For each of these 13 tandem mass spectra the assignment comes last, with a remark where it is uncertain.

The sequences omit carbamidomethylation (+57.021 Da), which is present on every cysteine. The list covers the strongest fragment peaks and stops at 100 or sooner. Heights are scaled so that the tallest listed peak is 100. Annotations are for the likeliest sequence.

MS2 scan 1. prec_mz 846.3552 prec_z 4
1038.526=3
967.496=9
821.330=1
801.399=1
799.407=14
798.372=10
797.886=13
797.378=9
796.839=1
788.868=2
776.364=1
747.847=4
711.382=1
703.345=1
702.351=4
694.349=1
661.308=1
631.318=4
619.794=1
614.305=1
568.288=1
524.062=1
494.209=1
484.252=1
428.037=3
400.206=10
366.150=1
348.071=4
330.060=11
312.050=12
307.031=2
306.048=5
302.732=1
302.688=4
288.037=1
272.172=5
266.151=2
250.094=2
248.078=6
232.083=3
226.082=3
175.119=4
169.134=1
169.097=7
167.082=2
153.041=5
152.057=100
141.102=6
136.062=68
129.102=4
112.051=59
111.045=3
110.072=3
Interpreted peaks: no assignments
Suggested sequence: no reliable match

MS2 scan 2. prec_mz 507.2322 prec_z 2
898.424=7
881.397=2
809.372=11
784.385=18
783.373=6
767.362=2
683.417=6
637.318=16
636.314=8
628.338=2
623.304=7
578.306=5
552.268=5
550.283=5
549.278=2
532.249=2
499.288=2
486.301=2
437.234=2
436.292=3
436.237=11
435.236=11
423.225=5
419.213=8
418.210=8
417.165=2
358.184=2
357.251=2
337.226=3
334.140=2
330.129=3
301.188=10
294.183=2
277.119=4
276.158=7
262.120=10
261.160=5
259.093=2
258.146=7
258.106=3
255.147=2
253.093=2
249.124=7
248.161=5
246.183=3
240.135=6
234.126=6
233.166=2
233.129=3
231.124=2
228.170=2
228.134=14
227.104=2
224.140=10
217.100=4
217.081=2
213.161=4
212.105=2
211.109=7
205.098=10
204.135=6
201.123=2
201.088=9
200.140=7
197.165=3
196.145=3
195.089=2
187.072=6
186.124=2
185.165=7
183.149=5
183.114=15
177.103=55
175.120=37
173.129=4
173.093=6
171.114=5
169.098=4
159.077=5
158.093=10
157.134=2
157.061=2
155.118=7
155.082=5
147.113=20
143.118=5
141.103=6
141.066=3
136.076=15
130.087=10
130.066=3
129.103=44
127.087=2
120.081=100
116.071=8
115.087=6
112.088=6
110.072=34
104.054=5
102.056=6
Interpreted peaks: no assignments
Suggested sequence: unassigned

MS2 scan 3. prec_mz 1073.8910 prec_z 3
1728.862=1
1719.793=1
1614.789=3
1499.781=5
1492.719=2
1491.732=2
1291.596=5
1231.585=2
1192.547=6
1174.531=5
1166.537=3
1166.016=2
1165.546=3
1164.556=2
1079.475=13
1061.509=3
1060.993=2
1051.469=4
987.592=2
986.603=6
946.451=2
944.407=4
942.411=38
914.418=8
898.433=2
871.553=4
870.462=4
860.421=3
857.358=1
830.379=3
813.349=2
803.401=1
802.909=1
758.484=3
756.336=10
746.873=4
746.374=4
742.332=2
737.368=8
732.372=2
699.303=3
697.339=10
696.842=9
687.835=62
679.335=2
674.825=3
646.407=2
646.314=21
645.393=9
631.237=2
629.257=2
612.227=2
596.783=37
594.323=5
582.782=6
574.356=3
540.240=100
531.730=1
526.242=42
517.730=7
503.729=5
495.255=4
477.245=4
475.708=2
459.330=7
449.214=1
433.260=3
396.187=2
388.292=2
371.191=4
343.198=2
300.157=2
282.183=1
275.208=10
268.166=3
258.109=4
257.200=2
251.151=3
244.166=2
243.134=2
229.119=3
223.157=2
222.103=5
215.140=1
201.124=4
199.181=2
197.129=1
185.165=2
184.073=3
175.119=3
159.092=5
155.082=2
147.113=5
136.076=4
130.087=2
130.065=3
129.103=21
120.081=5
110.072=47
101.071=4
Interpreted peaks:
147.113: y1
275.208: y2
388.292: y3
459.330: y4
574.356: y5
645.393: y6
758.484: y7
871.553: y8
986.603: y9
1499.781: y14
449.214: b3
699.303: b5
756.336: b6
942.411: b7
1079.475: b8
540.240: b8^2
1192.547: b9
596.783: b9^2
646.314: b10^2
696.842: b11^2
1491.732: b12
746.374: b12^2
802.909: b13^2
860.421: b14^2
946.451: b16^2
1174.531: b20^2
129.103: y1-18
130.087: y1-17
531.730: b8-17^2
687.835: b11-18^2
737.368: b12-18^2
1051.469: b18-18^2
1165.546: b20-18^2
1166.016: b20-17^2
914.418: a7
1164.556: a9
201.124: int(VT)
223.157: int(HI-28)
229.119: int(LD)
251.151: int(HI)
258.109: int(ADA)
300.157: int(IAD)
371.191: int(IADA)
110.072: H immonium
136.076: Y immonium
159.092: W immonium
697.339: b11^2 iso1
746.873: b12^2 iso1
Suggested sequence: RYESYGWHIVTVLDGDNNLDLIADAIKK selected as M+1, 0.45 / RYESYGWHIVTVLDGDN[Deamidated]NLDLIADAIKK, 0.25 / RYESYGWHIVTVLDGDNN[Deamidated]LDLIADAIKK, 0.25
A deamidated peptide is hard to tell from a heavier isotope of the unmodified one.

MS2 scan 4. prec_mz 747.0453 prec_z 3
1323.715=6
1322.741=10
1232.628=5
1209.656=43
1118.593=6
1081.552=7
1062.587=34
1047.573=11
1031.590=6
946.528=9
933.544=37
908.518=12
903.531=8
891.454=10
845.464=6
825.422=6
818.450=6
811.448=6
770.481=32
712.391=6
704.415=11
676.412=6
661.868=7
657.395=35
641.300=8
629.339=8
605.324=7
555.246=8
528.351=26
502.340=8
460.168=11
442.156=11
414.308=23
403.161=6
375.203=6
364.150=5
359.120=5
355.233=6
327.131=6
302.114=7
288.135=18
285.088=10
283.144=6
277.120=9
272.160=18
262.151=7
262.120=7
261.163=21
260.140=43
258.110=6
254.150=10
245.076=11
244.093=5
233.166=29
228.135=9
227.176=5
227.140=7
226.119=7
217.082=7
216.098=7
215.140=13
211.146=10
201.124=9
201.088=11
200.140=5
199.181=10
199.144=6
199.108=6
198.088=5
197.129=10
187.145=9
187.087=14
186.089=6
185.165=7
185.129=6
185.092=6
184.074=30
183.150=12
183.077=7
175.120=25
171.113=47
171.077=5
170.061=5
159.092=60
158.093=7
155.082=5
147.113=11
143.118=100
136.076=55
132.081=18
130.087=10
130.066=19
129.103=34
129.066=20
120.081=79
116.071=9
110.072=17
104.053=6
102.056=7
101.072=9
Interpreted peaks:
147.113: y1
414.308: y3
528.351: y4
657.395: y5
770.481: y6
933.544: y7
1062.587: y8
1209.656: y9
605.324: y9^2
1322.741: y10
661.868: y10^2
712.391: y11^2
891.454: y14^2
171.113: b2
272.160: b3
129.103: y1-18
130.087: y1-17
199.144: y3-17^2
825.422: y13-17^2
254.150: b3-18
143.118: a2
187.145: int(IT-28)
197.129: int(IT-18)
198.088: int(NT-18)
215.140: int(IT)
216.098: int(NT)
217.082: int(DE-28)
244.093: int(EN)
245.076: int(DE)
260.140: int(TW-28)
277.120: int(FE)
288.135: int(TW)
302.114: int(WD)
359.120: int(DEN)
403.161: int(TWD)
460.168: int(DENT)
102.056: E immonium
120.081: F immonium
136.076: Y immonium
159.092: W immonium
Suggested sequence: GITWDENTLFEYLENPK[Trimethyl]K, 0.90
Modified residues: trimethylation on K17 | Elemental formula: C104H155N23O32 | Explained intensity: 61%

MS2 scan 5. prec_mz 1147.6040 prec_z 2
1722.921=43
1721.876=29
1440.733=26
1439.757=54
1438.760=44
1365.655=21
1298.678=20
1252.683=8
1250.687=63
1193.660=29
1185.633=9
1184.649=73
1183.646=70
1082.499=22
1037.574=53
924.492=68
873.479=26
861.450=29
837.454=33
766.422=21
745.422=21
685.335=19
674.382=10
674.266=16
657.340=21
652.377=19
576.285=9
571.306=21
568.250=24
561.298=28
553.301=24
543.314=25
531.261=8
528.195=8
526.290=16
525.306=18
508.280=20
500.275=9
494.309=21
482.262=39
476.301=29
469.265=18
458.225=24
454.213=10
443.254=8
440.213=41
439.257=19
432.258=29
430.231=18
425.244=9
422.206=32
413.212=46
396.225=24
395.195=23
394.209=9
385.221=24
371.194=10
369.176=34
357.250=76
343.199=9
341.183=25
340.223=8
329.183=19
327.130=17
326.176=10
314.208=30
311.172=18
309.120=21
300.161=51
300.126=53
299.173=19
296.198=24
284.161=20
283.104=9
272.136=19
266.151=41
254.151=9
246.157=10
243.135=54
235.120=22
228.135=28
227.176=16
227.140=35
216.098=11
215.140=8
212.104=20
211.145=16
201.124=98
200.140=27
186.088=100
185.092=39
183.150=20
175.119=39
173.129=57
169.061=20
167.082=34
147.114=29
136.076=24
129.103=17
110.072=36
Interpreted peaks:
147.114: y1
357.250: y3
494.309: y4
652.377: y6
766.422: y7
837.454: y8
924.492: y9
1037.574: y10
1193.660: y12
1250.687: y13
1438.760: y15
1721.876: y18
861.450: y18^2
201.124: b2
314.208: b3
443.254: b4
500.275: b5
571.306: b6
129.103: y1-18
340.223: y3-17
476.301: y4-18
296.198: b3-18
425.244: b4-18
482.262: b5-18
553.301: b6-18
173.129: a2
543.314: a6
266.151: int(PSV-18)
284.161: int(PSV)
341.183: int(PSVG)
371.194: int(LEGA)
110.072: H immonium
1439.757: y15 iso1
Suggested sequence: SLLEGAPSVGMGGVISANGTHPIK selected as M+2, 0.99
Modified residues: none | Elemental formula: C99H166N28O32S | Explained intensity: 40%

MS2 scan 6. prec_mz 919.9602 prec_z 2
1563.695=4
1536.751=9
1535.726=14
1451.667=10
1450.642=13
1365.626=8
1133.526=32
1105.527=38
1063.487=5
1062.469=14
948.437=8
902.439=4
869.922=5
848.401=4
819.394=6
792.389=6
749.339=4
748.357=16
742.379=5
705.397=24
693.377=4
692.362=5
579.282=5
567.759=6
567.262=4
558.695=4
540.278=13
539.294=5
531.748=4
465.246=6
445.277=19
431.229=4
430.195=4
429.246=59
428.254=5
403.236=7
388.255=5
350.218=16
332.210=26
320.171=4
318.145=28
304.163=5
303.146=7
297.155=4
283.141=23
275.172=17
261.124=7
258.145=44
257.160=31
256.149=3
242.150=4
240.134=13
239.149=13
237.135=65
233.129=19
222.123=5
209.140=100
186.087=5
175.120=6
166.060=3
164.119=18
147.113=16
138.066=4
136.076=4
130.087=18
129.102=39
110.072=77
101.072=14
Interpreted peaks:
147.113: y1
275.172: y2
388.255: y3
445.277: y4
705.397: y6
320.171: b2
748.357: b6
819.394: b7
948.437: b8
1062.469: b9
531.748: b9^2
1133.526: b10
567.262: b10^2
1450.642: b13
129.102: y1-18
130.087: y1-17
257.160: y2-18
258.145: y2-17
428.254: y4-17
303.146: b2-17
1105.527: a10
283.141: int(NAP)
318.145: int(PYG)
431.229: int(PYGI)
101.072: Q immonium
136.076: Y immonium
567.759: b10^2 iso1
Suggested sequence: YRAEVEAENAPYGIQK selected as M+1, 0.99
Modified residues: none | Elemental formula: C81H124N22O27 | Explained intensity: 43%

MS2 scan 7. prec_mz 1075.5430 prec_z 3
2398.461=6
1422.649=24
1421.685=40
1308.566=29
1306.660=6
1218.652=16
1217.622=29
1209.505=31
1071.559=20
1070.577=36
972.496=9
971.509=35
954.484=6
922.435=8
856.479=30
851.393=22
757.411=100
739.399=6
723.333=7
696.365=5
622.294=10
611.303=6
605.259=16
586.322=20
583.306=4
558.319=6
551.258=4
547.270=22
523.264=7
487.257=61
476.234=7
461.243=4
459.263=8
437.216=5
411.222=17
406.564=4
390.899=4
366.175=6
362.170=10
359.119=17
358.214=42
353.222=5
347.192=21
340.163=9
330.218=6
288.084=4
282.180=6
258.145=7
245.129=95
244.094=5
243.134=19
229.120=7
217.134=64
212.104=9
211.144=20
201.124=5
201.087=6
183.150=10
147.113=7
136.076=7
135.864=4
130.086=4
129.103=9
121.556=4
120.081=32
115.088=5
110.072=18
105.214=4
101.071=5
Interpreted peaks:
147.113: y1
347.192: y3
476.234: y4
547.270: y5
757.411: y7
856.479: y8
971.509: y9
1070.577: y10
1217.622: y11
229.120: b2
366.175: b3
437.216: b4
551.258: b5
622.294: b6
723.333: b7
362.170: b7^2
851.393: b8
922.435: b9
1209.505: b12
605.259: b12^2
1308.566: b13
1421.685: b14
129.103: y1-18
130.086: y1-17
258.145: y2-18
739.399: y7-18
954.484: y9-17
201.124: a2
523.264: a5
183.150: int(LP-28)
201.087: int(AE)
211.144: int(LP)
217.134: int(PF-28)
243.134: int(IE)
244.094: int(AGD)
245.129: int(PF)
282.180: int(PLA)
288.084: int(GDD)
358.214: int(LPF)
359.119: int(AGDD)
411.222: int(VDVP)
487.257: int(PFIE)
586.322: int(PFIEV)
611.303: int(PLAEAE)
101.071: Q immonium
110.072: H immonium
120.081: F immonium
Suggested sequence: DLHANATQAGDDVLPFIEVFVDVPLAEAEK selected as M+1, 0.99
Modified residues: none | Elemental formula: C145H223N35O48 | Explained intensity: 85%

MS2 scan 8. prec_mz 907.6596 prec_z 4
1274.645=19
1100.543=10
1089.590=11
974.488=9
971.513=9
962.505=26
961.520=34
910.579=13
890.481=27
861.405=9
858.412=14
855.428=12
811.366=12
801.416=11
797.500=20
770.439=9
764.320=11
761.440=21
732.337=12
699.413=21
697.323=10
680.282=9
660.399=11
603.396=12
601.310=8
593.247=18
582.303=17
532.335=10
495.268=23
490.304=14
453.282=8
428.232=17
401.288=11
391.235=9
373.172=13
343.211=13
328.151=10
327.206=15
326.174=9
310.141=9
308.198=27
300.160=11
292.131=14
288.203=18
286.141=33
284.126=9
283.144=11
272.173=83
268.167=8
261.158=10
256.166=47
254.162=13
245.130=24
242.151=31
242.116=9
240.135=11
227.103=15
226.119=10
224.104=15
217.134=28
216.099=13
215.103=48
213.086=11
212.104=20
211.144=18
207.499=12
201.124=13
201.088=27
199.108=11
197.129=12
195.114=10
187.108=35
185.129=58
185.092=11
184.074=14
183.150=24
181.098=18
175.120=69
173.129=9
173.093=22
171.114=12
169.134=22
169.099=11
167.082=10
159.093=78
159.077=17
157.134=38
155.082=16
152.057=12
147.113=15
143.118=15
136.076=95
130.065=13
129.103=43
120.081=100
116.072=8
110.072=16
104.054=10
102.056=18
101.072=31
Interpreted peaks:
175.120: y1
288.203: y2
401.288: y3
532.335: y4
660.399: y5
761.440: y6
890.481: y7
961.520: y8
1089.590: y9
173.093: b2
155.082: b2-18
242.116: b3-18
593.247: b6-18
268.167: int(PLG)
373.172: int(KDE)
453.282: int(PLGGK)
101.072: Q immonium
102.056: E immonium
104.054: M immonium
120.081: F immonium
136.076: Y immonium
159.093: W immonium
Suggested sequence: ATSIS[Phospho]ADSMDQWPLGGKDESAFYQAETQMLIR selected as M+1, 0.30 / ATS[Phospho]ISADSMDQWPLGGKDESAFYQAETQMLIR selected as M+1, 0.20 / ATSISADSMDQWPLGGKDESAFY[Phospho]QAETQMLIR selected as M+1, 0.20 / ATSISADS[Phospho]MDQWPLGGKDESAFYQAETQMLIR selected as M+1, 0.15
Positional isomers that this scan does not fully resolve.

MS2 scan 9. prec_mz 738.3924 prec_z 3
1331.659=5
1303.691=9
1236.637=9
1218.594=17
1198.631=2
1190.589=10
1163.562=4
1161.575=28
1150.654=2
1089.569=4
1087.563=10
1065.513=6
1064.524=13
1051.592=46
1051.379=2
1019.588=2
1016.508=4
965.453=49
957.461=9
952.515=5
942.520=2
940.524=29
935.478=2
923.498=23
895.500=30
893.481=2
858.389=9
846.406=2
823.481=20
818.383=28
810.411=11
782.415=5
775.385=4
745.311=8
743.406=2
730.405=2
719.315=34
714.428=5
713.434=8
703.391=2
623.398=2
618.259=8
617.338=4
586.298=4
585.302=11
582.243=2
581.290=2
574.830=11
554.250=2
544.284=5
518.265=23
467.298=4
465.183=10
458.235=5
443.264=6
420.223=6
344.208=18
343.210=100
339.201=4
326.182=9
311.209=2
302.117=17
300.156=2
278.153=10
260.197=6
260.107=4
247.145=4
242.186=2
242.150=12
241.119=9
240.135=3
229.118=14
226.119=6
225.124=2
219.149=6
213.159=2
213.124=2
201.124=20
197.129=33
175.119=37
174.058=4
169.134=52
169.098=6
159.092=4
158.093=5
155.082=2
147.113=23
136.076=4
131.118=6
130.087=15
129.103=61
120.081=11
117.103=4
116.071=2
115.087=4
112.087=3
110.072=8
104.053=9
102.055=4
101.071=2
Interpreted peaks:
175.119: y1
343.210: y3
458.235: y4
719.315: y6
818.383: y7
965.453: y8
1064.524: y9
1161.575: y10
581.290: y10^2
229.118: b2
300.156: b3
585.302: b5
810.411: b8
923.498: b9
1051.592: b10
574.830: b11^2
935.478: b17^2
158.093: y1-17
326.182: y3-17
201.124: a2
782.415: a8
895.500: a9
155.082: int(PG)
169.098: int(PA)
169.134: int(PV-28)
197.129: int(PV)
219.149: int(VF-28)
226.119: int(PGA)
242.150: int(GAL)
242.186: int(LK)
247.145: int(VF)
339.201: int(PGAL)
443.264: int(PVFV)
467.298: int(PGALK)
102.055: E immonium
112.087: R-17 immonium
120.081: F immonium
Suggested sequence: VEAERPGALKPVFVTCDPAR selected as M+1, 0.99
Modified residues: only the fixed ones | Elemental formula: C97H158N28O29S | Explained intensity: 57%

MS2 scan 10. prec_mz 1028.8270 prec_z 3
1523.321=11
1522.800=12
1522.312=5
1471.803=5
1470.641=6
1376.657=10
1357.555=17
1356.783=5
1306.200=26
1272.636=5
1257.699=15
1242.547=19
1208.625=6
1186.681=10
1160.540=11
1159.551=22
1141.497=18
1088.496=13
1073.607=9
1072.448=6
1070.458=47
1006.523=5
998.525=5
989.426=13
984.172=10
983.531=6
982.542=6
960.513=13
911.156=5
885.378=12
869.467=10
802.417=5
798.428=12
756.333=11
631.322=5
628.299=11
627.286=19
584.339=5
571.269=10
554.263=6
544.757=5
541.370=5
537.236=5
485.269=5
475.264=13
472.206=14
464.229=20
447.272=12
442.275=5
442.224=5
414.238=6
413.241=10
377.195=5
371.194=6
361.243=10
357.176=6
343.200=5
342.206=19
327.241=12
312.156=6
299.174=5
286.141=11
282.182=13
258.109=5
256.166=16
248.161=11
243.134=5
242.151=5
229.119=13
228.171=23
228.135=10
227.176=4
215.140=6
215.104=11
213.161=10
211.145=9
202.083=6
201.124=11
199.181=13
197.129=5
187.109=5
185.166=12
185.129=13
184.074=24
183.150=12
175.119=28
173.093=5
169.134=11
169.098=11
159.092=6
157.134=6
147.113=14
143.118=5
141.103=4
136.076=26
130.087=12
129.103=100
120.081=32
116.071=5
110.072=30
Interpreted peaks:
175.119: y1
377.195: y3
464.229: y4
627.286: y5
756.333: y6
885.378: y7
1070.458: y9
1141.497: y10
1242.547: y11
1357.555: y12
1470.641: y13
631.322: b5
989.426: b8
1088.496: b9
544.757: b9^2
1159.551: b10
1272.636: b11
1160.540: y21-18^2
120.081: b2-18^2
571.269: b10-18^2
628.299: b11-17^2
998.525: b18-18^2
413.241: int(EVAL)
472.206: int(IDNE)
136.076: Y immonium
Suggested sequence: KQCTIDNEVALLDILDTAGQEEYSAMR selected as M+1, 0.99
Modified residues: only the fixed ones | Elemental formula: C129H211N35O48S2 | Explained intensity: 33%

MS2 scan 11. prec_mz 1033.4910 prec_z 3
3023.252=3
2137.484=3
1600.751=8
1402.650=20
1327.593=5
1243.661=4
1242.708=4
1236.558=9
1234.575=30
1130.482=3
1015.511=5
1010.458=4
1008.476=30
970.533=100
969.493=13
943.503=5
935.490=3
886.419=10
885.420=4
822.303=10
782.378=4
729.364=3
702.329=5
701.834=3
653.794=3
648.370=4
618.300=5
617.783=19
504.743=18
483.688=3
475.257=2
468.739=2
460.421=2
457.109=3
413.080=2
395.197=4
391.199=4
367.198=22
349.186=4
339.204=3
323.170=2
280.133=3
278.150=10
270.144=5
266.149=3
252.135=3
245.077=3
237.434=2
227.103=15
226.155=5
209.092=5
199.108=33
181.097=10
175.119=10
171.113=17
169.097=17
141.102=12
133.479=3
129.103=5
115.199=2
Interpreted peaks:
175.119: y1
782.378: y7
1008.476: y9
504.743: y9^2
1234.575: y11
617.783: y11^2
1402.650: y13
701.834: y13^2
1600.751: y15
245.077: b2
1130.482: b11
227.103: b4-17^2
252.135: int(APT-18)
266.149: int(PAP)
270.144: int(APT)
367.198: int(APTP)
Suggested sequence: DEPKNESTASAPTPAPTPAPEPENTSFTGR selected as M+2, 0.90
Modified residues: none | Elemental formula: C131H202N36O51 | Explained intensity: 35%

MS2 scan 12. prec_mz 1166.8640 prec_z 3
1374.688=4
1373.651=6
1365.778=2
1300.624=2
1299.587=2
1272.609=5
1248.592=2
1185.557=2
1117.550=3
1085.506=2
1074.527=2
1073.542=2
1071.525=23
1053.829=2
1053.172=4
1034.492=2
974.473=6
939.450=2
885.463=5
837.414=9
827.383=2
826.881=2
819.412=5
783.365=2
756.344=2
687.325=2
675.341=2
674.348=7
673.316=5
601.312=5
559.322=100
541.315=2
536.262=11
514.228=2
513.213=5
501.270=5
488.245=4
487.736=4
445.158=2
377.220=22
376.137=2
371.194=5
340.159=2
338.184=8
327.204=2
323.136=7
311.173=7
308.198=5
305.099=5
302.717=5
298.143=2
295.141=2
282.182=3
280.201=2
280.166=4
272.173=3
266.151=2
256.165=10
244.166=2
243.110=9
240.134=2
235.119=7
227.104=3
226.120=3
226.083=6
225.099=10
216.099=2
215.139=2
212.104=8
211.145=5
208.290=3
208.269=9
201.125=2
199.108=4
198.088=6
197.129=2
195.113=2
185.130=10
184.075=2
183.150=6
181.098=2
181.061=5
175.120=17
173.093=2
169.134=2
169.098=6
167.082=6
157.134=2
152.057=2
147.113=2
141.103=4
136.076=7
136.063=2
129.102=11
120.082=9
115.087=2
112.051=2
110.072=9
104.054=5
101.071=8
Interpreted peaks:
175.120: y1
559.322: y5
280.166: y5^2
674.348: y6
837.414: y7
974.473: y8
487.736: y8^2
1071.525: y9
536.262: y9^2
1185.557: y10
1272.609: y11
1373.651: y12
687.325: y12^2
243.110: b2
340.159: b3
541.315: y5-18
819.412: y7-18
939.450: y17-17^2
225.099: b2-18
226.083: b2-17
323.136: b3-17
101.071: a1
183.150: int(PL-28)
195.113: int(PP)
197.129: int(LT-18)
201.125: int(SL)
211.145: int(PL)
212.104: int(NP)
215.139: int(LT)
235.119: int(PH)
308.198: int(PPL)
513.213: int(PHYD)
110.072: H immonium
120.082: F immonium
136.076: Y immonium
Suggested sequence: QNPPLS[Phospho]PSTSSHTSTSSFSLTSNPHYDPSVTR selected as M+2, 0.45 / QNPPLSPSTSSHTSTSSFS[Phospho]LTSNPHYDPSVTR selected as M+2, 0.05 / QNPPLSPS[Phospho]TSSHTSTSSFSLTSNPHYDPSVTR selected as M+2, 0.05 / QNPPLSPSTSSHTSTSS[Phospho]FSLTSNPHYDPSVTR selected as M+2, 0.05
Positional isomers that this scan does not fully resolve.

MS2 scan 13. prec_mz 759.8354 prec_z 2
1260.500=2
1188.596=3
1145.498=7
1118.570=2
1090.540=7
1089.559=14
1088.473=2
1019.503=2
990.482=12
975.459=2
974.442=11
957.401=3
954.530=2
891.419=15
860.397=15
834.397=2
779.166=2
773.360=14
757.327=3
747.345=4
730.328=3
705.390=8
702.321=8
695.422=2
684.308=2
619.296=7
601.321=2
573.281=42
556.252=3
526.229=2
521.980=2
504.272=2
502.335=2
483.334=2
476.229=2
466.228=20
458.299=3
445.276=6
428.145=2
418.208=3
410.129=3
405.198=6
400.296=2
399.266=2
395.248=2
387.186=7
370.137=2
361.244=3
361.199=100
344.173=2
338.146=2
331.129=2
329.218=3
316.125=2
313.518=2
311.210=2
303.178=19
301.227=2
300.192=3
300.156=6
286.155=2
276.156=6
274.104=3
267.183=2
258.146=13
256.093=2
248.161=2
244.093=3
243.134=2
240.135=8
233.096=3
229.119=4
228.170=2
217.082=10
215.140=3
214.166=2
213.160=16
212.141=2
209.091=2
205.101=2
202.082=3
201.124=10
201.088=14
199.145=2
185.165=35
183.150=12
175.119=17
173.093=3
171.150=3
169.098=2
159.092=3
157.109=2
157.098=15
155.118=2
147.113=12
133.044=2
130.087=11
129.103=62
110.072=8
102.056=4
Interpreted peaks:
175.119: y1
361.199: y2
476.229: y3
573.281: y4
702.321: y5
773.360: y6
860.397: y7
974.442: y8
1088.473: y9
1145.498: y10
157.098: b2
258.146: b3
157.109: y1-18
344.173: y2-17
556.252: y4-17
684.308: y5-18
957.401: y8-17
240.135: b3-18
526.229: b6-18
129.103: a2
173.093: int(AE-28)
201.088: int(AE)
201.124: int(VT)
202.082: int(NS)
217.082: int(TD)
256.093: int(TDG-18)
274.104: int(TDG)
316.125: int(NNS)
102.056: E immonium
159.092: W immonium
Suggested sequence: GVTDGNNSAEPDWR selected as M+1, 0.99
Modified residues: none | Elemental formula: C62H92N20O25 | Explained intensity: 53%

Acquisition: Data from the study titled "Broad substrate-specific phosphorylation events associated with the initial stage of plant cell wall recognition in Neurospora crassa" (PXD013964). The sample under study is from Neurospora crassa. The proteins were cleaved with trypsin. Instrument = Q Exactive.